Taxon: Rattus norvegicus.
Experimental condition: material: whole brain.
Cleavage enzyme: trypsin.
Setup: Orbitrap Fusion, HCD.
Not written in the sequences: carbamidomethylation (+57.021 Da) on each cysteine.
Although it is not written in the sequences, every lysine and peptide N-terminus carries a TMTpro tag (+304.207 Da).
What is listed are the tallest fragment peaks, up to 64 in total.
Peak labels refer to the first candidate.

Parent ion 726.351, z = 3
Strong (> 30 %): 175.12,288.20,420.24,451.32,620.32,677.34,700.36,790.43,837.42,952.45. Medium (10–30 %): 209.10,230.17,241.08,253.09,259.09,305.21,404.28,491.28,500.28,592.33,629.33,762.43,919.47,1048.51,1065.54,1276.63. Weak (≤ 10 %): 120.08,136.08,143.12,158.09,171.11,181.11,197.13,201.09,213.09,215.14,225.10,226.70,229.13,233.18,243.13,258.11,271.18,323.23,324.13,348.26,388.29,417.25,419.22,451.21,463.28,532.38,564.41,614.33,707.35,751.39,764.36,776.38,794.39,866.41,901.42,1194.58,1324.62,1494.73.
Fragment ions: 175.12 y1; 288.20 y2; 417.25 y3; 764.36 y6; 901.42 y7; 451.21 y7++; 420.24 b1; 491.28 b2; 620.32 b3; 677.34 b4; 790.43 b5; 919.47 b6; 1048.51 b7; 1276.63 b9; 707.35 b10++; 158.09 y1-NH3; 271.18 y2-NH3; 500.28 y4-CH4SO; 629.33 y5-CH4SO; 700.36 y6-CH4SO; 837.42 y7-CH4SO; 419.22 y7-CH4SO++; 952.45 y8-CH4SO; 1065.54 y9-CH4SO; 1194.58 y10-CH4SO; 463.28 a2; 592.33 a3; 762.43 a5; 143.12 int GL-CO; 171.11 int GL; 181.11 int HA-CO; 201.09 int AE; 209.10 int HA; 215.14 int LE-CO; 225.10 int DH-CO; 241.08 int EE-H2O; 243.13 int LE; 253.09 int DH; 258.11 int AEG; 259.09 int EE; 324.13 int DHA; 305.21 whole tag
Top hit: DAEGLEEIDHAEM[Oxidation]ELR
Estimated confidence: 99%
Modifications: oxidation on M13
Calculated monoisotopic mass: 2176.0279 Da
Source protein: Plasma membrane calcium-transporting ATPase 4 (Atp2b4, Q64542)
Residues: 1072-1087
Precursor neutral mass: 2176.031 Da